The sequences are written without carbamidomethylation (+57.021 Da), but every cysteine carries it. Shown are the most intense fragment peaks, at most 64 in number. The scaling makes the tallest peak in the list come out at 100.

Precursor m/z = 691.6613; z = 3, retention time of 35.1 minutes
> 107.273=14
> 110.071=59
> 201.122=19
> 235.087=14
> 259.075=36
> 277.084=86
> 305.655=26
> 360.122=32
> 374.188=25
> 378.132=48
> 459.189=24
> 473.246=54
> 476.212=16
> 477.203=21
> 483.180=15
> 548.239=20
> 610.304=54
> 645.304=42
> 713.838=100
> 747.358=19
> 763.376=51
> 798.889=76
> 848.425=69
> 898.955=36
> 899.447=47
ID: M[+15.9949]ETVAVHNAANATHHGGPSR
Probability correct: 99%
Alternatives: none found
Mods: oxidation on M1
Chemical formula: C84H133N31O29S
Intensity explained: 91%
Bonds covered: 10 of 19
Protein: Deoxyribose-phosphate aldolase (deoC, A0AAJ1A4R6)
Taxon: Rhizobium leguminosarum
Interpreted peaks: 713.838 -> y14^2+; 277.084 -> b2; 798.889 -> y16^2+; 848.425 -> y8; 110.071 -> imm H; 610.304 -> y6; 473.246 -> y5; 763.376 -> y15^2+; 378.132 -> b3; 645.304 -> y13^2+; 259.075 -> b2-H2O; 898.955 -> y18^2+; 360.122 -> b3-H2O; 305.655 -> y6^2+; 374.188 -> y7^2+; 459.189 -> b4-H2O; 477.203 -> b4; 548.239 -> b5; 747.358 -> y7; 201.122 -> internal TV; 476.212 -> b9-H2O^2+

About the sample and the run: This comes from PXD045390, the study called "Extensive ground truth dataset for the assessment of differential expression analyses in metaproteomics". Digestion: trypsin. Tandem mass spectra were obtained on Orbitrap Exploris 480 by means of HCD fragmentation.